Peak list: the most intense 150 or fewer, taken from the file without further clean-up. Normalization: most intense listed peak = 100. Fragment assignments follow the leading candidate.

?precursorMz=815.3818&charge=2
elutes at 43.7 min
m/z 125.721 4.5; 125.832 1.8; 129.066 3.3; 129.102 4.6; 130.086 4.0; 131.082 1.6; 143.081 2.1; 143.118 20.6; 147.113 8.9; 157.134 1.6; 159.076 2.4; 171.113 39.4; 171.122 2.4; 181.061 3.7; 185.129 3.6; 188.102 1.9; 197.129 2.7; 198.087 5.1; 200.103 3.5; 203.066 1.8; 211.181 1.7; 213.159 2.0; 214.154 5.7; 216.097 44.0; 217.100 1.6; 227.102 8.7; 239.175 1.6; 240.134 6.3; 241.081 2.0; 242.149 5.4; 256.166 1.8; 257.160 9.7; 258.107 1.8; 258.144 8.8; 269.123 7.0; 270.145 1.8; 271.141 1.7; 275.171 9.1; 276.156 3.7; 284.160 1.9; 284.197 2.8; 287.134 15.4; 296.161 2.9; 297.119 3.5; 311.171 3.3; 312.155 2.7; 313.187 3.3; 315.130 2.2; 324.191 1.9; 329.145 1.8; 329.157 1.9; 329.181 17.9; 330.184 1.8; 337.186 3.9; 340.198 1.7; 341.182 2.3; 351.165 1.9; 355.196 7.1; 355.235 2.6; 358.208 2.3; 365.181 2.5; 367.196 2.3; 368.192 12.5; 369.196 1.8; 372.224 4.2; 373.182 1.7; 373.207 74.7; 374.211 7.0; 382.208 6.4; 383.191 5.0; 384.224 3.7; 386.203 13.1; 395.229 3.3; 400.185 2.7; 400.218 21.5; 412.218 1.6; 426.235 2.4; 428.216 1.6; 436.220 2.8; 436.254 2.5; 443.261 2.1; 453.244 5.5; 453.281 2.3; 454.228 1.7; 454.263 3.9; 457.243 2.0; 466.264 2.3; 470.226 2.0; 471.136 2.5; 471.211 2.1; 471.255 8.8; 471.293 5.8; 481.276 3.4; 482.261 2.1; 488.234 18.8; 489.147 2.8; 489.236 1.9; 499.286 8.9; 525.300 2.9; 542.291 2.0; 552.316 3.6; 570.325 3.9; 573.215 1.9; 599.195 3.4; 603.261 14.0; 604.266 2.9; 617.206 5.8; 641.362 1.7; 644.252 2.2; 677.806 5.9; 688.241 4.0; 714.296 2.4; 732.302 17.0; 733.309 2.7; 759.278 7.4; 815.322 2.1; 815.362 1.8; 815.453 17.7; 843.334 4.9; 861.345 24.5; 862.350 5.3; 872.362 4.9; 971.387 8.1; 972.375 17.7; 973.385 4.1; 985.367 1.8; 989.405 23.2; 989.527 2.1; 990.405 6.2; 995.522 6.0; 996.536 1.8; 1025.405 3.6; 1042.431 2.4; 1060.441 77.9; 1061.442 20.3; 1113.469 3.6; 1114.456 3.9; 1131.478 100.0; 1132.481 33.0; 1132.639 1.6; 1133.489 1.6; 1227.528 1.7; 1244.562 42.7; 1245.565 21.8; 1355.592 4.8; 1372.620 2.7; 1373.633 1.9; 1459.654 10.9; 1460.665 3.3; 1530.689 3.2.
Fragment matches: y1 +K at 147.113; y2 +E at 276.156; y3 +P at 373.207; y4 +D at 488.234; y5 +D at 603.261; y6 +E at 732.302; y7 +E at 861.345; y8 +Q at 989.405; y9 +A at 1060.441; y10 +A at 1131.478; y11 +L at 1244.562; y12 +Q at 1372.620; y13 +S at 1459.654; y14 +A at 1530.689; b2 +VA at 171.113; b3 +S at 258.144; b4 +Q at 386.203; b5 +L at 499.286; b6 +A at 570.325; b7 +A at 641.362; y1-H2O at 129.102; y1-NH3 at 130.086; y3-H2O at 355.196; y4-H2O at 470.226; y4-NH3 at 471.211; y6-H2O at 714.296; y7-H2O at 843.334; y8-H2O at 971.387; y8-NH3 at 972.375; y9-H2O at 1042.431; y10-H2O at 1113.469; y10-NH3 at 1114.456; y11-NH3 at 1227.528; y12-NH3 at 1355.592; y12-H2O^2 at 677.806; b3-H2O at 240.134; b4-H2O at 368.192; b5-H2O at 481.276; b5-NH3 at 482.261; b6-H2O at 552.316; a2 at 143.118; a4 at 358.208; a5 at 471.293; internal-AS-CO at 131.082; internal-AA at 143.081; internal-LA-CO at 157.134; internal-AS at 159.076; internal-LA at 185.129; internal-SQ-CO at 188.102; internal-SQ-H2O at 198.087; internal-AQ at 200.103; internal-QL-CO at 214.154; internal-SQ at 216.097; internal-PE at 227.102; internal-QL at 242.149; internal-LAA at 256.166; internal-QE at 258.107; internal-ASQ-H2O at 269.123; internal-AAQ at 271.141; internal-ASQ at 287.134; internal-SQL-H2O at 311.171; internal-QLA at 313.187; internal-AQE at 329.145; internal-SQL at 329.181; internal-QLAA at 384.224; internal-AAQE at 400.185; internal-ASQL at 400.218; internal-EEDD at 489.147; internal-SQ M+1 at 217.100; internal-SQL M+1 at 330.184; b4-H2O M+1 at 369.196; y3 M+1 at 374.211; y4 M+1 at 489.236; y5 M+1 at 604.266; y6 M+1 at 733.309; y7 M+1 at 862.350; y8-NH3 M+1 at 973.385; y8 M+1 at 990.405; y9 M+1 at 1061.442; y10 M+1 at 1132.481; y10 M+2 at 1133.489; y11 M+1 at 1245.565; y12 M+1 at 1373.633; y13 M+1 at 1460.665
Peptide: VASQLAAQEEDDPEK (almost certain, 99%)
Modified residues: none; Chemical formula: C67H108N18O29; Theoretical neutral mass: 1628.7530 Da; Intensity explained: 81%; Bonds covered: 14 of 14; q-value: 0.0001; Measured neutral mass: 1628.749 Da

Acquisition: This one is from Marchantia polymorpha. Digested with trypsin. Data were collected with HCD fragmentation on Orbitrap Exploris 480.